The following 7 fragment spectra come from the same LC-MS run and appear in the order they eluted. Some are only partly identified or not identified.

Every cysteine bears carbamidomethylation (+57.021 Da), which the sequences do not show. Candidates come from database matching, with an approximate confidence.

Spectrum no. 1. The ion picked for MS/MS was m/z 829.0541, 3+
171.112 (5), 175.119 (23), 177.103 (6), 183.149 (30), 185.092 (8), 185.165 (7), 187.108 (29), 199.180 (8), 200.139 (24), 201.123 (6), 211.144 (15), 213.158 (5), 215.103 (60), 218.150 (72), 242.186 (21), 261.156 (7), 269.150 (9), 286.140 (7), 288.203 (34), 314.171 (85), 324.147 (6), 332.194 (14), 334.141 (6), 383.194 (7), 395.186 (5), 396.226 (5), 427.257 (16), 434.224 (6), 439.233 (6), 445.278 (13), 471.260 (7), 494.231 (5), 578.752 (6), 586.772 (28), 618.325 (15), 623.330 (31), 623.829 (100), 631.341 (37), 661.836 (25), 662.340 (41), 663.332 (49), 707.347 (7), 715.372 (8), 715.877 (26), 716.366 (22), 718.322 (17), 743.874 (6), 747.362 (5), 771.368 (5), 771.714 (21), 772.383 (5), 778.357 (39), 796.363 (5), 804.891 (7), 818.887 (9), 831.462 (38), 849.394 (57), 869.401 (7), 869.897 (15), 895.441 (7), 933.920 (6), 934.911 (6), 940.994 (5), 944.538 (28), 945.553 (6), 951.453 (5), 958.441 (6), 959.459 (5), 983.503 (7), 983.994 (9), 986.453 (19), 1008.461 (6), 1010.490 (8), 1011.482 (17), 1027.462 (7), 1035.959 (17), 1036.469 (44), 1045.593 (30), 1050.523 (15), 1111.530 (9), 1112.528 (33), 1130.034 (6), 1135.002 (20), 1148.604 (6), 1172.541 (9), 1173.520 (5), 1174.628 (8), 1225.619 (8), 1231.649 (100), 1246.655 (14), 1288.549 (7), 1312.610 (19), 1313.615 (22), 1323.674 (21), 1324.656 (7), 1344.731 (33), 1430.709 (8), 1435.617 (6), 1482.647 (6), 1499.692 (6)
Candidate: GDLKGFEFGVFDWHAN[Deamidated]GTATDAK with an M+1 precursor, 80%
Measured neutral mass: 2484.140 Da (M+1 peak)
Peak assignments: 200.139 [y2-H2O] | 201.123 [y2-NH3] | 218.150 [y2] | 286.140 [b3] | 334.141 [int. GFE] | 396.226 [b4-H2O] | 434.224 [y4] | 471.260 [b5] | 586.772 [y11²⁺] | 618.325 [b6] | 663.332 [y7] | 747.362 [b7] | 771.368 [y21³⁺] | 778.357 [y8] | 849.394 [y9] | 869.401 [y16²⁺] | 869.897 [y16²⁺ M+1] | 933.920 [y17²⁺] | 951.453 [b9] | 986.453 [y10] | 1027.462 [y19-NH3²⁺] | 1035.959 [y19²⁺] | 1036.469 [y19²⁺ M+1] | 1050.523 [b10] | 1172.541 [y11] | 1312.610 [b12] | 1313.615 [b12 M+1]

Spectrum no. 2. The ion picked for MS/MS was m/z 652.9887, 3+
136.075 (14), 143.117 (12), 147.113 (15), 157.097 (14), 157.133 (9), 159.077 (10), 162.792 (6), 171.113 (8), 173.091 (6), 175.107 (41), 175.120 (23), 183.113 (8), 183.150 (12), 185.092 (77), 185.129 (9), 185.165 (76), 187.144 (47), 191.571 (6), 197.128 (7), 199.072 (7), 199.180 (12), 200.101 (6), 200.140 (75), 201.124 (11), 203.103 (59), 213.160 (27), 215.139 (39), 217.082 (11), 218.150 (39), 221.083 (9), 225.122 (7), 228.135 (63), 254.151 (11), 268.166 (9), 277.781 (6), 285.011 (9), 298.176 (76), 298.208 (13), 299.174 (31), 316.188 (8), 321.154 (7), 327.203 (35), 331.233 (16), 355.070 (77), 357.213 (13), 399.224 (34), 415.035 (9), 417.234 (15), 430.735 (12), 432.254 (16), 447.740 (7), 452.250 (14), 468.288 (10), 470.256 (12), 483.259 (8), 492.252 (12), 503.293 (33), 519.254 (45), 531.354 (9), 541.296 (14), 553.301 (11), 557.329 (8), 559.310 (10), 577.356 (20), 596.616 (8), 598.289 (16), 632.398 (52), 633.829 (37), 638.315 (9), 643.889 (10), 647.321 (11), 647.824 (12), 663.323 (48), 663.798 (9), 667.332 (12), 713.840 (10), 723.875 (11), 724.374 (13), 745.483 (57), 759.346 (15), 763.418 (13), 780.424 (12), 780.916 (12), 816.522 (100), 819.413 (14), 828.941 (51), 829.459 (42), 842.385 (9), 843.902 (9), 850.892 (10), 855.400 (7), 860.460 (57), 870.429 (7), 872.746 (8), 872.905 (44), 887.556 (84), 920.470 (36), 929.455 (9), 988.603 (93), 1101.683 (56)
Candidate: VLNIFPSIDTGVCAASVR with a calcium ion in place of two protons (+37.947 Da) (unlocalised), 90%
Measured neutral mass: 1955.944 Da
Peak assignments: 175.120 [y1] | 185.165 [a2] | 213.160 [b2] | 327.203 [b3] | 432.254 [y4] | 503.293 [y5] | 647.321 [precursor-NH3³⁺] | 663.323 [y6] | 759.346 [y14²⁺] | 819.413 [y8] | 872.905 [y16²⁺] | 920.470 [y9] | 929.455 [y17²⁺]

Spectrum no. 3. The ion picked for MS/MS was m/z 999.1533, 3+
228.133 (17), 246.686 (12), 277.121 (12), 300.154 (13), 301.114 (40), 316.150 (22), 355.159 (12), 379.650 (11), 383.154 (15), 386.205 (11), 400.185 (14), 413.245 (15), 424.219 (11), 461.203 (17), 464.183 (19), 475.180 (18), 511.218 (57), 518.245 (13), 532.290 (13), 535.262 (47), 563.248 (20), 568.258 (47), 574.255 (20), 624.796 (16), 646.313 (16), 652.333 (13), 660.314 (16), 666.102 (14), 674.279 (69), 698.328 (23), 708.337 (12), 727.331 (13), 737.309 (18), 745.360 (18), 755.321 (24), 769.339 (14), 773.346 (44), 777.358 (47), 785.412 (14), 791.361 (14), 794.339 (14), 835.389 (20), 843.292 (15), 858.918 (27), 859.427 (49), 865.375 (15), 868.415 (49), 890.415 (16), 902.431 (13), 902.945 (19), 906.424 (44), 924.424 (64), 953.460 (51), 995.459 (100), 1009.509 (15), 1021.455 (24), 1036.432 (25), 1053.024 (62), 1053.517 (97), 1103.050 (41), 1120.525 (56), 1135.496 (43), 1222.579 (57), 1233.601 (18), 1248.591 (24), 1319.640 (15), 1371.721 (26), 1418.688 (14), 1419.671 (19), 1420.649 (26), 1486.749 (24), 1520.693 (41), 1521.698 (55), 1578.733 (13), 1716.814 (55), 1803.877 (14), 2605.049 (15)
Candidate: EVN[Deamidated]GQYVVSITSPVTGEIVDAHYSWSR with an M+1 precursor, 80% / EVNGQ[Deamidated]YVVSITSPVTGEIVDAHYSWSR with an M+1 precursor, 10%
Measured neutral mass: 2994.438 Da (M+1 peak)
Peak assignments, taking the likeliest candidate: 301.114 [int. N[Deamidated]GQ] | 316.150 [a3] | 383.154 [b4-H2O] | 400.185 [int. VN[Deamidated]GQ] | 464.183 [int. N[Deamidated]GQY] | 511.218 [y8²⁺] | 518.245 [y4-NH3] | 535.262 [y4] | 674.279 [b6-H2O] | 698.328 [y5] | 773.346 [b7-H2O] | 791.361 [b7] | 835.389 [y6] | 858.918 [y15²⁺] | 859.427 [y15²⁺ M+1] | 890.415 [b8] | 902.431 [y16²⁺] | 906.424 [y7] | 1009.509 [y18²⁺] | 1021.455 [y8] | 1053.024 [y19²⁺] | 1053.517 [y19²⁺ M+1] | 1120.525 [y9] | 1233.601 [y10] | 1419.671 [y12] | 1520.693 [y13] | 1521.698 [y13 M+1] | 1716.814 [y15] | 1803.877 [y16]

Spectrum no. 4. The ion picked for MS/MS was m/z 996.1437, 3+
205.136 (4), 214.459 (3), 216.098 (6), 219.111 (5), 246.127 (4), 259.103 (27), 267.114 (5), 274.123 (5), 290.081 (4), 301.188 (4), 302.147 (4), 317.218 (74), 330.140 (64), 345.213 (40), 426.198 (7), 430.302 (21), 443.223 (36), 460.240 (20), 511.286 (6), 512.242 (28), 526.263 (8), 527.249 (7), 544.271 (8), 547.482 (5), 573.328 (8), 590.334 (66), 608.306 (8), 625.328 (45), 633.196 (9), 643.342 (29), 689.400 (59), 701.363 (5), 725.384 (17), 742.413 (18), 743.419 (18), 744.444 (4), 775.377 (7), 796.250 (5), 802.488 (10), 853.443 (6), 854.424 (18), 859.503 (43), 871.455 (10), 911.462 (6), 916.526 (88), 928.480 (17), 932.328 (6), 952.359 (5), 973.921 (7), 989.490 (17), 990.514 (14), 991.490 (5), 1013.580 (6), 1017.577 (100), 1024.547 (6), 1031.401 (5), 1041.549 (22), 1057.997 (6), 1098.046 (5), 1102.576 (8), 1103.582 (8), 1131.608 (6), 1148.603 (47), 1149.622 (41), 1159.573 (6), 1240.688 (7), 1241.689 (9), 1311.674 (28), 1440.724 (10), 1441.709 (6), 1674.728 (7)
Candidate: NSGAITVVEGIGDNGCEYMTGGIVCILGK with an M+2 precursor, 70% / NSGAITVVEGIGDN[Deamidated]GCEYMTGGIVCILGK with an M+1 precursor, 25%
Measured neutral mass: 2985.409 Da (M+2 peak)
Peak assignments, taking the likeliest candidate: 216.098 [int. SGA] | 246.127 [int. CI-CO] | 259.103 [b3] | 274.123 [int. CI] | 290.081 [int. CE] | 302.147 [a4] | 317.218 [y3] | 330.140 [b4] | 426.198 [b5-NH3] | 430.302 [y4] | 443.223 [b5] | 526.263 [b6-H2O] | 527.249 [b6-NH3] | 544.271 [b6] | 590.334 [y5] | 625.328 [b7-H2O] | 643.342 [b7] | 689.400 [y6] | 725.384 [b8-NH3] | 742.413 [b8] | 743.419 [b8 M+1] | 802.488 [y7] | 853.443 [b9-H2O] | 854.424 [b9-NH3] | 859.503 [y8] | 871.455 [b9] | 911.462 [b10-NH3] | 916.526 [y9] | 928.480 [b10] | 989.490 [precursor-H2O³⁺] | 1017.577 [y10] | 1024.547 [b11-NH3] | 1041.549 [b11] | 1131.608 [y11-NH3] | 1148.603 [y11] | 1311.674 [y12] | 1440.724 [y13]

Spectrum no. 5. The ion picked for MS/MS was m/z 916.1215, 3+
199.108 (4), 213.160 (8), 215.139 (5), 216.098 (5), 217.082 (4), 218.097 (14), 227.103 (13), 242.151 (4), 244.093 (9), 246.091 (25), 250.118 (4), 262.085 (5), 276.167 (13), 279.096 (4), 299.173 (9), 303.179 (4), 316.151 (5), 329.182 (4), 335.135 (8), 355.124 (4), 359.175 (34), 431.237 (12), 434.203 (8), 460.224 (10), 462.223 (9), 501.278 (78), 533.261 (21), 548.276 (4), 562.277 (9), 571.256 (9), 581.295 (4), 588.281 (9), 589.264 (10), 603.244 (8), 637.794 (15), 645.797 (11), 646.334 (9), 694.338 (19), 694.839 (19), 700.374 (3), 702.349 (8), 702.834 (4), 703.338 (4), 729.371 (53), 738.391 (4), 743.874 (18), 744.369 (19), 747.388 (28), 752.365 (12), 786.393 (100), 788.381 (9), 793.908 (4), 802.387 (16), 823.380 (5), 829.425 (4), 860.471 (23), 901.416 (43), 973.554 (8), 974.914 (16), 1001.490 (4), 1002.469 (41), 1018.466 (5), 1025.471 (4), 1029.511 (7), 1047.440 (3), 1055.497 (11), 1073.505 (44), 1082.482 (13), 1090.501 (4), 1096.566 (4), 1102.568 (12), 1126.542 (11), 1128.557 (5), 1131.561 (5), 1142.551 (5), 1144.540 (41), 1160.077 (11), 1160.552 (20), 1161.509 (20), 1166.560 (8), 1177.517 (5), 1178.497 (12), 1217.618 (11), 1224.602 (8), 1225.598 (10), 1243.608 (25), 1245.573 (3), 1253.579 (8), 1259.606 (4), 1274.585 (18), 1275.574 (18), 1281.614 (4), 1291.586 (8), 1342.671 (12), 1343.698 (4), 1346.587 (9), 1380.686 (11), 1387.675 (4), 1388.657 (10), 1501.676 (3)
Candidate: LANEGIFTQQELYDELLTLADEAK, carrying a sodium ion in place of a proton (+21.982 Da) at an undetermined site, 90%
Measured neutral mass: 2745.343 Da
Peak assignments: 299.173 [b3] | 329.182 [y3-H2O] | 462.223 [y4] | 533.261 [y5] | 581.295 [b6-NH3] | 646.334 [y6] | 729.371 [y7-H2O] | 738.391 [y13-H2O²⁺] | 747.388 [y7] | 829.425 [b8-NH3] | 860.471 [y8] | 973.554 [y9] | 1001.490 [y17²⁺] | 1102.568 [b10] | 1131.561 [y19²⁺] | 1160.077 [y20²⁺] | 1217.618 [y11] | 1224.602 [y21²⁺] | 1253.579 [b11] | 1281.614 [y22²⁺] | 1380.686 [y12]
Further peaks fit a co-eluting peptide: NMITGAAQM[Oxidation]DGAILVVAATDGPMPQTR, 3+, precursor 915.78. Ions: 246.091 [b2] | 276.167 [y2] | 359.175 [b3] | 460.224 [b4] | 501.278 [y4] | 588.281 [b6] | 786.393 [y7] | 901.416 [y8] | 1002.469 [y9] | 1073.505 [y10] | 1144.540 [y11] | 1243.608 [y12] | 1342.671 [y13]

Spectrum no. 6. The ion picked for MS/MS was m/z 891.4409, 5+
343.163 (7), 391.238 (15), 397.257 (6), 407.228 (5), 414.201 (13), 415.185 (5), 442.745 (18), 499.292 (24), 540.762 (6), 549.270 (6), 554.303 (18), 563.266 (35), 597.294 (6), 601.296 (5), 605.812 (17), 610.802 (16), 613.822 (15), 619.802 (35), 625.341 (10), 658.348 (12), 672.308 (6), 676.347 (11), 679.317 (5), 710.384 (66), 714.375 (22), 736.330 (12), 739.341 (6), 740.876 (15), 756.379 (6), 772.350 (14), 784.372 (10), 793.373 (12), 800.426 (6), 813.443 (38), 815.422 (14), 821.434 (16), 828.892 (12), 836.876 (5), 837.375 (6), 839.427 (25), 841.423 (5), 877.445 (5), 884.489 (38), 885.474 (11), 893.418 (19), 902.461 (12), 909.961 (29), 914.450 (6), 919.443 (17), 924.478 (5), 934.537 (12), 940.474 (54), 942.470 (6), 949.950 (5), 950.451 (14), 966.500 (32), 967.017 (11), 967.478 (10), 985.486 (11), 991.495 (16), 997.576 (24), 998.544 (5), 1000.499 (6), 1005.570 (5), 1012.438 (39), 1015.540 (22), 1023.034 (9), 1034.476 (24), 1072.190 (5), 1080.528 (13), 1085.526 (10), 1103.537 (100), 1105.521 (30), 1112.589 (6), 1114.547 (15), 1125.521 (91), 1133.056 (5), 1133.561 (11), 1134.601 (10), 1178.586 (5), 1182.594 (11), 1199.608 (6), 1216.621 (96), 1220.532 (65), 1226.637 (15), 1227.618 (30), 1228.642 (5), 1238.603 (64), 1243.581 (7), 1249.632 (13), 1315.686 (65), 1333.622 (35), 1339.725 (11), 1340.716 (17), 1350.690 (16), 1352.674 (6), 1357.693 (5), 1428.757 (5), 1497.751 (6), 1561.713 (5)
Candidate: GTDPDHIFEILLEAEVDVRDVTEEEGNIVIYTEPTDLHK with an M+2 precursor, 95%
Formula: C196H304N48O70
Cleavages seen: 18 of 38
Measured neutral mass: 4452.168 Da (M+2 peak)
Peak assignments: 397.257 [y3] | 414.201 [int. EGNI] | 415.185 [int. AEVD] | 563.266 [b10²⁺] | 610.802 [b11-H2O²⁺] | 619.802 [b11²⁺] | 658.348 [y11²⁺] | 676.347 [b12²⁺] | 710.384 [y6] | 736.330 [b7] | 739.341 [int. PDHIFE] | 740.876 [b13²⁺] | 800.426 [y14²⁺] | 839.427 [y7] | 940.474 [y8] | 967.478 [y25³⁺] | 985.486 [y17-NH3²⁺] | 1012.438 [b9] | 1085.526 [y9-H2O] | 1103.537 [y9] | 1125.521 [b10] | 1133.056 [b20²⁺] | 1133.561 [b20²⁺ M+1] | 1182.594 [b21²⁺] | 1199.608 [y10-NH3] | 1216.621 [y10] | 1238.603 [b11] | 1315.686 [y11] | 1428.757 [y12]

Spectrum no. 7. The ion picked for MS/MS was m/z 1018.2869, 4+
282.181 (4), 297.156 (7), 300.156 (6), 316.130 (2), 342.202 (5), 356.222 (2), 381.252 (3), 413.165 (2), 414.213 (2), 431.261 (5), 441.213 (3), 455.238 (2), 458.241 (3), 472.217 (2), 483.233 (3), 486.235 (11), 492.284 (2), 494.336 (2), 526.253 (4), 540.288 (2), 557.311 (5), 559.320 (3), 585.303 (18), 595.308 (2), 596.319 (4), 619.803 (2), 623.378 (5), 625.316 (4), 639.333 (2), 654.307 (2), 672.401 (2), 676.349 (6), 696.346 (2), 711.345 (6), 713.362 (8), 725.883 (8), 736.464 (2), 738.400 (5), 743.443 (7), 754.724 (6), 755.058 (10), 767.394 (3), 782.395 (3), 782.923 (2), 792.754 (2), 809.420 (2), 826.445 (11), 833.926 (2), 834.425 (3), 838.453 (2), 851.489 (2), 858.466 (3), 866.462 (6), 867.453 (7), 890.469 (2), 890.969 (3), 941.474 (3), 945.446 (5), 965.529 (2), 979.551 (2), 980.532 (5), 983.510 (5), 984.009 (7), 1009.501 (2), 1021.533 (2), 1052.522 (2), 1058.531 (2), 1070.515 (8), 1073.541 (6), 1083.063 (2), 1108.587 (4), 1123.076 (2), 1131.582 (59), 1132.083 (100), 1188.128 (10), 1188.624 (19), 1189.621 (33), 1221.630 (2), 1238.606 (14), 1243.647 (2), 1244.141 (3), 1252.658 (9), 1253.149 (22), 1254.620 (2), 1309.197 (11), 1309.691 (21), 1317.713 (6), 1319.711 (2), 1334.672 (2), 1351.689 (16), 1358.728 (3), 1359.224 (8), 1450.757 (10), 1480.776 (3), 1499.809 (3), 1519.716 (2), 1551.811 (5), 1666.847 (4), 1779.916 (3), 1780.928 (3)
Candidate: GIEWVQIDEPALVLELPQAWLDAYKPAYDALQGQVK with an M+3 precursor, 98%
Formula: C190H288N44O55
Cleavages seen: 26 of 35
Measured neutral mass: 4069.118 Da (M+3 peak)
Peak assignments: 282.181 [int. PAL] | 297.156 [int. PQA] | 300.156 [b3] | 316.130 [int. EW] | 342.202 [int. VLE] | 381.252 [int. PALV] | 413.165 [int. DEPA] | 414.213 [int. WVQ] | 431.261 [y4] | 458.241 [a4] | 483.233 [int. PQAW] | 486.235 [b4] | 494.336 [int. PALVL] | 557.311 [a5] | 559.320 [y5] | 585.303 [b5] | 595.308 [y11²⁺] | 596.319 [int. PQAWL] | 623.378 [int. PALVLE] | 672.401 [y6] | 711.345 [int. PQAWLD] | 713.362 [b6] | 743.443 [y7] | 754.724 [y20³⁺] | 755.058 [y20³⁺ M+1] | 809.420 [b7-NH3] | 826.445 [b7] | 833.926 [y15²⁺] | 834.425 [y15²⁺ M+1] | 858.466 [y8] | 890.469 [y16²⁺] | 890.969 [y16²⁺ M+1] | 941.474 [b8] | 983.510 [y17²⁺] | 984.009 [y17²⁺ M+1] | 1021.533 [y9] | 1070.515 [b9] | 1083.063 [y19²⁺] | 1123.076 [y20-NH3²⁺] | 1131.582 [y20²⁺] | 1132.083 [y20²⁺ M+1] | 1188.128 [y21²⁺] | 1188.624 [y21²⁺ M+1] | 1189.621 [y11] | 1238.606 [b11] | 1243.647 [y22-H2O²⁺] | 1244.141 [y22-NH3²⁺] | 1309.197 [y23²⁺] | 1309.691 [y23²⁺ M+1] | 1317.713 [y12] | 1334.672 [b12-NH3] | 1351.689 [b12] | 1358.728 [y24²⁺] | 1359.224 [y24²⁺ M+1] | 1450.757 [b13] | 1480.776 [y13] | 1551.811 [y14] | 1666.847 [y15] | 1779.916 [y16] | 1780.928 [y16 M+1]

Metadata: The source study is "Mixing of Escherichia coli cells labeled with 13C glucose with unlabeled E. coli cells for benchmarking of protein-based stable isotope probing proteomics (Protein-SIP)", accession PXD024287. Origin (species): Escherichia coli. Benchmark for protein-based stable isotope probing (Protein-SIP) algorithms. Escherichia coli was grown to near-complete labeling on M9 glucose in which 1% or 10% of the glucose was single-carbon (13C2) or fully labeled (13C1-6) 13C glucose, in triplicate cultures. Labeled cells were then mixed with unlabeled cells at fixed ratios (50% to 99% unlabeled) to test quantification of partial labeling. Conditions of this sample: strain: K-12; material: cell pellet; medium: M9 minimal medium with glucose. Protein cleavage by trypsin. The fragmentation method was HCD, and the measurements were made on Q Exactive Plus.